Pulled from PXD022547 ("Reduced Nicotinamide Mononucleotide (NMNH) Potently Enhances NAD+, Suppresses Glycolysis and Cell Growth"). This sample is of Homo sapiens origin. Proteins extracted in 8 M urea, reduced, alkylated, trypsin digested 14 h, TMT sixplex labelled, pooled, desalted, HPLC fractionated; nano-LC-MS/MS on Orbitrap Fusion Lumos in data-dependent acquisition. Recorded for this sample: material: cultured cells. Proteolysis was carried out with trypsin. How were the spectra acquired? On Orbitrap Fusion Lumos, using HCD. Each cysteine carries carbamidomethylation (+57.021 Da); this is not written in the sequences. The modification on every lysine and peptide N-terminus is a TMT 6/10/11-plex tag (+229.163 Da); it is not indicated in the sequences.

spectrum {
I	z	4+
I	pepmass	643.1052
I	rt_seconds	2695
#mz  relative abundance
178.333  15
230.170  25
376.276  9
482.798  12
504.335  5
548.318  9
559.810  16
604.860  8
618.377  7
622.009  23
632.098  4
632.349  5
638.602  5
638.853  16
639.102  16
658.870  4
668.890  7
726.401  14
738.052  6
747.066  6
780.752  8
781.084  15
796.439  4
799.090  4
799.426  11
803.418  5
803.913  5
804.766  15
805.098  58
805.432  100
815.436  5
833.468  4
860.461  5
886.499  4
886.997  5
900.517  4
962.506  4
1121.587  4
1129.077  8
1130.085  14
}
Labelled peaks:
* 230.17 = intact tag
* 376.28 = y1
* 482.80 = b4(2+)
* 504.34 = y2
* 548.32 = b5(2+)
* 559.81 = y7(2+)
* 604.86 = b6(2+)
* 618.38 = y3
* 638.60 = precursor-18(4+)
* 638.85 = precursor-17(4+)
* 639.10 = precursor-17(4+) isotope
* 668.89 = b7(2+)
* 726.40 = b8(2+)
* 747.07 = y14(3+)
* 803.42 = y11(2+)
* 803.91 = y11(2+) isotope
* 833.47 = y5
* 860.46 = b10-17(2+)
* 962.51 = y6
Interpretation: TFKEMLQDRESQNQK (secure)
PTMs: only the fixed ones; Precursor mass error: -0.8 ppm; Share of listed intensity explained: 36%; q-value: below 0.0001; Protein match: LIM domain only protein 7 (LMO7, Q8WWI1); Protein positions: 780-794; Protein's organism: Homo sapiens; Residues the ladder does not order: F2-E4, S11-Q12